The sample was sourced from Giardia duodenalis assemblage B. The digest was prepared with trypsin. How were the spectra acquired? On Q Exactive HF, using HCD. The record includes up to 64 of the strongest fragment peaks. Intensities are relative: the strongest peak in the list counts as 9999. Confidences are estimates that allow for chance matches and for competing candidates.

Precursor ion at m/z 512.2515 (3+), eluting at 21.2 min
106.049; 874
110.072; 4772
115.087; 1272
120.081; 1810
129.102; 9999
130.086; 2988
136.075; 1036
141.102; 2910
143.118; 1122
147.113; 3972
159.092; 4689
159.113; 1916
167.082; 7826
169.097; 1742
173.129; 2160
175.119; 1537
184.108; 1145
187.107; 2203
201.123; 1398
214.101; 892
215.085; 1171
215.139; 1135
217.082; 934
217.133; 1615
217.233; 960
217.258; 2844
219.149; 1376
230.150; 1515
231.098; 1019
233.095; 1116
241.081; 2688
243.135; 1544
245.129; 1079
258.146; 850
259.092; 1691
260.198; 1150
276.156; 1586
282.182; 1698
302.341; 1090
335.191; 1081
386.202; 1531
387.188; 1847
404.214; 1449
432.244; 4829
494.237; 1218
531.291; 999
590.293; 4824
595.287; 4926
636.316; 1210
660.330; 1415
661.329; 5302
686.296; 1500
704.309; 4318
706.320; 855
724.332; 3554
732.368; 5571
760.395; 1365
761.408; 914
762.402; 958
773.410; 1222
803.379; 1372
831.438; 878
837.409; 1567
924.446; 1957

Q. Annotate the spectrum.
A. 129.10 = y(1)-H2O; 130.09 = y(1)-NH3; 147.11 = y(1); 230.15 = b(2); 258.15 = y(2)-H2O; 276.16 = y(2); 386.20 = y(3)-H2O; 387.19 = y(3)-NH3; 404.21 = y(3); 590.29 = y(4); 661.33 = y(5); 686.30 = b(6)-H2O; 704.31 = b(6); 732.37 = y(6); 803.38 = b(7); 831.44 = y(7)

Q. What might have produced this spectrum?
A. TKSEEEVAAWQEK (confident)

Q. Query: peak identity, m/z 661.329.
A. m/z 661.329 is due to y(5), that is, the last 5 residues (AWQEK), charge 1+.

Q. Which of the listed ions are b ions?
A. b2, b6 and b7.